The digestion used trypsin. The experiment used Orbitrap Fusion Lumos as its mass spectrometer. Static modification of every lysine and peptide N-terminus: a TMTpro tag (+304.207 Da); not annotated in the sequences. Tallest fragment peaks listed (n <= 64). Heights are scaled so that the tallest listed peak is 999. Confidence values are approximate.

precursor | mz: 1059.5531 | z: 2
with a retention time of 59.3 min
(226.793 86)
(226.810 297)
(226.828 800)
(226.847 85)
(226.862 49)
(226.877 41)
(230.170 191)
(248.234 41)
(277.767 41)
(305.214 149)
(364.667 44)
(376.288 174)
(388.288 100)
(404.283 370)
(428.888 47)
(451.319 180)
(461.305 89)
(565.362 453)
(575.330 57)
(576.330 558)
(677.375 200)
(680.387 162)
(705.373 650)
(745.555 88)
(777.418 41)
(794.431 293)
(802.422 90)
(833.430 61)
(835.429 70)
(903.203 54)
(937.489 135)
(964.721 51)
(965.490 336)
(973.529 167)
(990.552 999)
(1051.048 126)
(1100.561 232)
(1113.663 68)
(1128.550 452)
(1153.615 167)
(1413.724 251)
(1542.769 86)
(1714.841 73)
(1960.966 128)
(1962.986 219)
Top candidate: VGDEPYYPVNDNK
Probability correct: 0.99
PTMs: only the fixed ones; Molecular formula: C83[13C]14H146N18[15N]4O30; Error: -0.5 ppm; Matched intensity: 68%; Neutral mass: 2117.092 Da; Stretches of unproven order: P8-V9
Peak labels:
451.319	y1+ +K
565.362	y2+ +N
680.387	y3+ +D
794.431	y4+ +N
990.552	y6+ +PV
1153.615	y7+ +Y
1413.724	y9+ +PY
1542.769	y10+ +E
404.283	b1+ +V
461.305	b2+ +G
576.330	b3+ +D
705.373	b4+ +E
802.422	b5+ +P
965.490	b6+ +Y
1128.550	b7+ +Y
973.529	y6-NH3+
376.288	a1+
677.375	a4+
937.489	a6+
1100.561	a7+
305.214	whole tag